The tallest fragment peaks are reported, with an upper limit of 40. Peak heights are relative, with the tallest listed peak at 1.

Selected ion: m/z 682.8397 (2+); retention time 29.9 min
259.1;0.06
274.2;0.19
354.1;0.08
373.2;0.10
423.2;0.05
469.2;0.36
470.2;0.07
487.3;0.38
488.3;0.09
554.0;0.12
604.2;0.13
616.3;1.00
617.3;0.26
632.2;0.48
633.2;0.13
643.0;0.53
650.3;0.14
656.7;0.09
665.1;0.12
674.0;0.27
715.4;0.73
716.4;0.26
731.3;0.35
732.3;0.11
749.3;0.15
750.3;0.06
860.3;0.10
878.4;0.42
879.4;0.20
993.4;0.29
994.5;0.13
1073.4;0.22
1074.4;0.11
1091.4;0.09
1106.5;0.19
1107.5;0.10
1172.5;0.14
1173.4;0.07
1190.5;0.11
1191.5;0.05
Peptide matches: {"EELDYVENVVR": 0.99}
Mods: none; Molecular formula: C59H93N15O22; Mass error: +2.1 ppm; Cleavages seen: 9 of 10; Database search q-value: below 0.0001
Fragment assignments:
259.1: b2
274.2: y2
354.1: b3-H2O
373.2: y3
469.2: b4-H2O or y4-H2O
487.3: y4
488.3: y4 isotope
554.0: y9++
616.3: y5
617.3: y5 isotope
632.2: b5-H2O
633.2: b5-H2O isotope
650.3: b5
674.0: parent-H2O++
715.4: y6
716.4: y6 isotope
731.3: b6-H2O
732.3: b6-H2O isotope
749.3: b6
750.3: b6 isotope
860.3: b7-H2O
878.4: y7
879.4: y7 isotope
993.4: y8
994.5: y8 isotope
1073.4: b9-H2O
1091.4: b9
1106.5: y9
1107.5: y9 isotope
1172.5: b10-H2O
1190.5: b10
1191.5: b10 isotope

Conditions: Sample origin: Eubacterium limosum. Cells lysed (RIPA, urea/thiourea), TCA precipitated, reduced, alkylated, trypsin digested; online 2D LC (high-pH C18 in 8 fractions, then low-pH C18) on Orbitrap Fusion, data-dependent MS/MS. Sample details: strain: ATCC 8486; genome: CP019962.1; material: cells; treatment: gamma-butyrobetaine as growth substrate; dose: 50 mM; medium: defined anaerobic low salt medium. Cleavage enzyme: trypsin. Data acquired on Orbitrap Fusion. Low-resolution MS/MS; allow 0.5 m/z on fragment masses.